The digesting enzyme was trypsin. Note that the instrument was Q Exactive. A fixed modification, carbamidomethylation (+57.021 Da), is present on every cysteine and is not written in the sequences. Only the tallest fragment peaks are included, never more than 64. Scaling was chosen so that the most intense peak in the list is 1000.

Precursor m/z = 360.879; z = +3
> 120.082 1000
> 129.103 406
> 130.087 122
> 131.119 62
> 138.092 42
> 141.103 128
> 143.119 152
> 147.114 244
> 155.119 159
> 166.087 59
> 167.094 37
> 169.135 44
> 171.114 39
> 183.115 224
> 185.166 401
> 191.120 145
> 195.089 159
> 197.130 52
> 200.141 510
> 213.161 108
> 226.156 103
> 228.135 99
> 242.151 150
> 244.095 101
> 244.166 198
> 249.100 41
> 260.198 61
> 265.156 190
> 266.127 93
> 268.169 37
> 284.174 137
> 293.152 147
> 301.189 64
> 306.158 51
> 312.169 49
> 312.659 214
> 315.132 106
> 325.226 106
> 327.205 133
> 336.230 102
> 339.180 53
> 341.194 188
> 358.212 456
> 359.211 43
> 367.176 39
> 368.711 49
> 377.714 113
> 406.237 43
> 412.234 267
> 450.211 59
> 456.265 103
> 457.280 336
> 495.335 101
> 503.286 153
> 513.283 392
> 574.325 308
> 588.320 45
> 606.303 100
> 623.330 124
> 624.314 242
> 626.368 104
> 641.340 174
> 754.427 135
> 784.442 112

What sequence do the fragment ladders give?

Precursor at m/z 360.879 and 3+, hence neutral mass 1079.615 Da.

Starting from water plus a proton (19.018), the y series reads from the C-terminus:
y1 147.114: +128.096 = K
y2 284.174: +137.060 = H
y3 341.194: +57.020 = G
y4 412.234: +71.040 = A
y5 513.283: +101.049 = T
y6 641.340: +128.057 = Q
y7 754.427: +113.087 = L/I
From: last y ion; to: whole peptide (MH+); difference: 326.20 = unidentified residues

b series from the N-terminal end, starting value H+ (1.007):
b2 228.135: +227.128 = a mass that would fit A + R, or L/I + N, or Q + V
b3 327.205: +99.070 = V

Reading, N- to C-terminus: [227.128 Da]VLQTAGHK (unresolved stretches are given as masses). L = Leu or Ile.

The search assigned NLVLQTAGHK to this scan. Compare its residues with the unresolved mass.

227.128: NL, 227.127 by calculation
Total: 1079.609 Da calculated, 1079.615 Da from the precursor.

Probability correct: 99%
Identified fragments:
ion	m/z
a2	200.141
y1-H2O	129.103
y5	513.283
y4	412.234
y1	147.114
y6-NH3	624.314
y6-NH3^2	312.659
y3	341.194
y6	641.340
y2	284.174
y7	754.427
b3	327.205
y6-H2O	623.330
y1-NH3	130.087
y7^2	377.714
b2	228.135
int AGH	266.127
y6-H2O^2	312.169
y7-H2O^2	368.711
int TAGH	367.176